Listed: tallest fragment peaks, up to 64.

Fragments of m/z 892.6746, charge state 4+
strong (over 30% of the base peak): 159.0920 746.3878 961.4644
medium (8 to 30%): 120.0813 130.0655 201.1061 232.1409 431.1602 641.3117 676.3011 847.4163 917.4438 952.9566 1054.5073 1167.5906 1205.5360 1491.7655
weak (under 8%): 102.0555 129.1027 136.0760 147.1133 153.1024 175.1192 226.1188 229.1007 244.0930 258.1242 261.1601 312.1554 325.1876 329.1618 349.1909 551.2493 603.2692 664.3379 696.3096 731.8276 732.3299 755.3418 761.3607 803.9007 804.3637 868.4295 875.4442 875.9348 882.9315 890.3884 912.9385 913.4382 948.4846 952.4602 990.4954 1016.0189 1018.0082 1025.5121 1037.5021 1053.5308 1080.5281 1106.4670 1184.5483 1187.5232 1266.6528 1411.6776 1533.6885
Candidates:
#1 LSESGETWSEVWAAIPMSDPQVLHLQGGSQDGR: 0.99
PTMs: none; Mass error: -1.2 ppm; Matched intensity: 77%; Bond coverage: 19 of 32; Protein: FYVE, RhoGEF and PH domain-containing protein 3 (FGD3, Q5JSP0); Measured neutral mass: 3566.669 Da; Order not shown by the fragments: L1-E6, T7-W8, S9-E10, W12-A13, P20-Q21, G27-D31
Ions assigned: y1 175.1192; y2 232.1409; y7 676.3011; y8 804.3637; y9 917.4438; y10 1054.5073; y11 1167.5906; y12 1266.6528; y14 1491.7655; y14(2+) 746.3878; y15(2+) 803.9007; y16(2+) 847.4163; y17(2+) 912.9385; y18(2+) 961.4644; y18(3+) 641.3117; y19(2+) 1018.0082; y20(2+) 1053.5308; b6 603.2692; b8 890.3884; b10 1106.4670; b11 1205.5360; b14 1533.6885; y18-H2O(2+) 952.4602; y18-NH3(2+) 952.9566; y21-NH3(2+) 1080.5281; b3-H2O 312.1554; b11-H2O 1187.5232; internal PM-CO 201.1061; internal PQ 226.1188; internal PM 229.1007; internal QD 244.0930; internal WA 258.1242; internal PQV 325.1876; internal WAA 329.1618; internal PMSD 431.1602; imm(E) 102.0555; imm(W) 159.0920; y17(2+) iso1 913.4382

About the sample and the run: Material from Homo sapiens was analysed. Conditions of this sample: material: kidney tissue; method: LC-MS/MS, Q Exactive HF. Proteins were cut into peptides with trypsin. The peptide ions were fragmented by HCD.